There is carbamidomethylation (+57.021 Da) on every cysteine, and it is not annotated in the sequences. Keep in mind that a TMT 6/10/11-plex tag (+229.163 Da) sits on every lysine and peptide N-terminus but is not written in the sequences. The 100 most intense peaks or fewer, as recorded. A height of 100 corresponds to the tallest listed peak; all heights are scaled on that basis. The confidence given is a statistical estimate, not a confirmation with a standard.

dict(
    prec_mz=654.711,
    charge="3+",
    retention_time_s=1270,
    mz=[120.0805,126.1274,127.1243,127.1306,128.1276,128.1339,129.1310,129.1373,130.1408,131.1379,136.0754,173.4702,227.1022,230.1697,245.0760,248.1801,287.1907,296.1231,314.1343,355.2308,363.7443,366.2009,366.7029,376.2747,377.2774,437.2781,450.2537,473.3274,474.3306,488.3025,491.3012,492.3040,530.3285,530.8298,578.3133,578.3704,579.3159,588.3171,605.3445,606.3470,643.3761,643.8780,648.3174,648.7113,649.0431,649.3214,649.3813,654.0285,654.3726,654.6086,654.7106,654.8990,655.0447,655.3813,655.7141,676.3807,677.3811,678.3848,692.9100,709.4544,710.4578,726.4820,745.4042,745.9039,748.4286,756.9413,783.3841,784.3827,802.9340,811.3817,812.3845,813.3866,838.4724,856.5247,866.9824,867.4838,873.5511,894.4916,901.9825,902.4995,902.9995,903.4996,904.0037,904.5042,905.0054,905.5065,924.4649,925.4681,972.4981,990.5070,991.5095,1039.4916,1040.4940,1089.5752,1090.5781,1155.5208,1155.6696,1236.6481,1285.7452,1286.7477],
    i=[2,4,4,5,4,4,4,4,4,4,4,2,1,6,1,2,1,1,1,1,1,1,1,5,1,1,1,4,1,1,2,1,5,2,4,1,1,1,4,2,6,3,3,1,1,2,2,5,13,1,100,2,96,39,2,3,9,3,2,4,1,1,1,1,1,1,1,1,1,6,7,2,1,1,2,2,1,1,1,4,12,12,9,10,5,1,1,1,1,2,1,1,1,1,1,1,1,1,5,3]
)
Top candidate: GYQVPESVFPRPK, confident
Molecular formula: C86[13C]8H146N20[15N]2O23
Share of listed intensity explained: 74%
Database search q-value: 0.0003
Protein: Probable alpha/beta-glucosidase agdC (CTHT_0050770, G0SD45)
Residues: 99-111
Observed mass: 1961.111 Da
Peaks accounted for:
imm F	120.08
tag reporter	126.13
tag reporter	127.12
tag reporter	127.13
tag reporter	128.13
tag reporter	128.13
tag reporter	129.13
tag reporter	129.14
tag reporter	130.14
tag reporter	131.14
imm Y	136.08
internal-PE	227.10
whole tag	230.17
b1	287.19
internal-PES-H2O	296.12
internal-PES	314.13
y4-NH3²⁺	355.23
y4²⁺	363.74
y1	376.27
y1 M+1	377.28
y5²⁺	437.28
b2	450.25
y2	473.33
y2 M+1	474.33
y7²⁺	530.33
y7²⁺ M+1	530.83
b3	578.31
b3 M+1	579.32
y9²⁺	643.38
y9²⁺ M+1	643.88
precursor-H2O³⁺	648.71
precursor-H2O³⁺ M+1	649.04
a4	649.38
precursor³⁺	654.71
precursor³⁺ M+1	655.04
precursor³⁺ M+2	655.38
precursor³⁺ M+3	655.71
b4	677.38
b4 M+1	678.38
y10²⁺	692.91
y4-NH3	709.45
y4-NH3 M+1	710.46
y4	726.48
b11²⁺	745.40
b11²⁺ M+1	745.90
y11-NH3²⁺	748.43
y11²⁺	756.94
y12²⁺	838.47
y5-NH3	856.52
y5	873.55
b7-H2O	972.50
b7	990.51
b7 M+1	991.51
b8	1089.58
b8 M+1	1090.58
b9	1236.65
y9	1285.75
y9 M+1	1286.75

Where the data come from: Species sampled: Thermochaetoides thermophila. The protein sample was treated with trypsin for digestion. Acquisition: HCD on Q Exactive Plus.